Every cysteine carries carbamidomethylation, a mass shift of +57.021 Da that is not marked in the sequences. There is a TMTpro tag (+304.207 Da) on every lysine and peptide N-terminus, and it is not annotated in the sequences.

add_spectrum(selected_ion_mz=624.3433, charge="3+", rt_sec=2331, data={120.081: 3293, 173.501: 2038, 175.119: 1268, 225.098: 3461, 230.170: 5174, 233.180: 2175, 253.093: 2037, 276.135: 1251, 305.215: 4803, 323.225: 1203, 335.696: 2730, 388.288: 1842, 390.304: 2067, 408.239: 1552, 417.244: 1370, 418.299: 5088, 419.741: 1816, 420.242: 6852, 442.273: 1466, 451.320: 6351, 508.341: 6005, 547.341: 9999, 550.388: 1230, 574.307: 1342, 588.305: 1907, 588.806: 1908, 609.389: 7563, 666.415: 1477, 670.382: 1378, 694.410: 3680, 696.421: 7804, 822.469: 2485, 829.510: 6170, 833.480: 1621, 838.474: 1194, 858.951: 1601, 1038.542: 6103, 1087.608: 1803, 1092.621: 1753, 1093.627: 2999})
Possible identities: {"LEFQTDHSTGK": "secure, 99%"}
Mods: only the fixed ones; Formula: C70[13C]14H133N17[15N]4O26; Calculated monoisotopic mass: 1870.0082 Da; Precursor error: -0.1 ppm; Matched intensity: 64%; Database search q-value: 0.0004; Source protein: CUB and Sushi multiple domains 2 (Csmd2, A0ABK0LJ80); Protein positions: 739-749; Order taken from the database: T5-D6
Peak assignments:
* 451.32 = y1
* 508.34 = y2
* 609.39 = y3
* 696.42 = y4
* 833.48 = y5
* 417.24 = y5^2+
* 418.30 = b1
* 547.34 = b2
* 694.41 = b3
* 822.47 = b4
* 1038.54 = b6
* 588.31 = b7^2+
* 408.24 = y5-H2O^2+
* 390.30 = a1
* 666.42 = a3
* 225.10 = internal HS
* 253.09 = internal DH
* 276.14 = internal FQ
* 120.08 = imm F
* 305.22 = whole tag
* 588.81 = b7^2+ M+1

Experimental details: Organism: Rattus norvegicus. Proteins were digested with trypsin. Run on Orbitrap Fusion, fragmented with HCD.